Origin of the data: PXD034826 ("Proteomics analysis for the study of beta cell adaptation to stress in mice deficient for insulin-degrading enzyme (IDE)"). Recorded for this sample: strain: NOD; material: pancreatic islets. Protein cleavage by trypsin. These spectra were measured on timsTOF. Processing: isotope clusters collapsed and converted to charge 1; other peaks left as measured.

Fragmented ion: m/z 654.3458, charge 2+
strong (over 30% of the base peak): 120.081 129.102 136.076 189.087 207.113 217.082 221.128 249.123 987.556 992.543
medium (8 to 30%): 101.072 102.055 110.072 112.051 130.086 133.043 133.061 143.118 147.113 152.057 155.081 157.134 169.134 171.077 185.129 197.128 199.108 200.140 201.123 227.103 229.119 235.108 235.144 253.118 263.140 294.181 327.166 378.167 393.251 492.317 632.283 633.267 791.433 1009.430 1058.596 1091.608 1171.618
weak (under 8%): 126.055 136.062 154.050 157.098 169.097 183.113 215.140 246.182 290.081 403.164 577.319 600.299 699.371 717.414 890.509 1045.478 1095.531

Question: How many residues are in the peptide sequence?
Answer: The peptide is 12 residues long.

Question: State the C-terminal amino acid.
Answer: K, lysine.

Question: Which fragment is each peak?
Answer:
  147.11 y1
  294.18 y2
  393.25 y3
  492.32 y4
  992.54 y9
  1091.61 y10
  217.08 b2
  129.10 y1-H2O
  130.09 y1-NH3
  189.09 a2
  101.07 immonium Q
  102.06 immonium E
  120.08 immonium F

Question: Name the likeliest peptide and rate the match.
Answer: {"SEVGDTQVVVFK": "99%"}

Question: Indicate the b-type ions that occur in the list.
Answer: b2.

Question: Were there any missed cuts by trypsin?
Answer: No.